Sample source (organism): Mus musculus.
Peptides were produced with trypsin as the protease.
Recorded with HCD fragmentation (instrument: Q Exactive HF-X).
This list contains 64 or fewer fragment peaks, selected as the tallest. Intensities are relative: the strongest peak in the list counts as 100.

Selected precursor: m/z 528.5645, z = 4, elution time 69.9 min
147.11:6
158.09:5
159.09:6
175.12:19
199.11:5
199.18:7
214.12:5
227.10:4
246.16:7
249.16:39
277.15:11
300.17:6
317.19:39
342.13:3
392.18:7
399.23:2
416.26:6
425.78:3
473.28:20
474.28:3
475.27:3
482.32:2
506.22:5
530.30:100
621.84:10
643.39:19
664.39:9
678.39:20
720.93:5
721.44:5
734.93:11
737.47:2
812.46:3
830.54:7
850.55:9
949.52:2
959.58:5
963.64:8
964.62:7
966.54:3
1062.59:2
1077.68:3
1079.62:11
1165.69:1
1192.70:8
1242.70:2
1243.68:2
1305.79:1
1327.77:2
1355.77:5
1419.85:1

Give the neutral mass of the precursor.
2110.229 Da, i.e. (m/z − 1.00728) × 4.

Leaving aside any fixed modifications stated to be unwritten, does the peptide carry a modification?
No modification to report.

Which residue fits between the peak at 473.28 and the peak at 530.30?
The gap amounts to 57.02; the matching residue is glycine (G) at residue mass 57.02.

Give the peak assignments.
175.12	y1 +R
246.16	y2 +A
317.19	y3 +A
416.26	y4 +V
473.28	y5 +G
530.30	y6 +G
643.39	y7 +I
277.15	b2 +YI
392.18	b3 +D
506.22	b4 +N
621.84	b10++
1355.77	b11 +L
678.39	b11++
734.93	b12++ +I
158.09	y1-NH3
300.17	y3-NH3
399.23	y4-NH3
249.16	a2
1327.77	a11
214.12	internal-GGV
737.47	internal-PKLREL

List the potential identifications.
YIDNPKLRELLIIGGVAAR
Estimated probability: 99%

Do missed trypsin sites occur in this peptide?
The count is 2, after K6 and R8.

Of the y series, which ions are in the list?
y1, y2, y3, y4, y5, y6 and y7.

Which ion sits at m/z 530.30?
It is y6 at m/z 530.30: the last 6 residues (GGVAAR), charge 1+.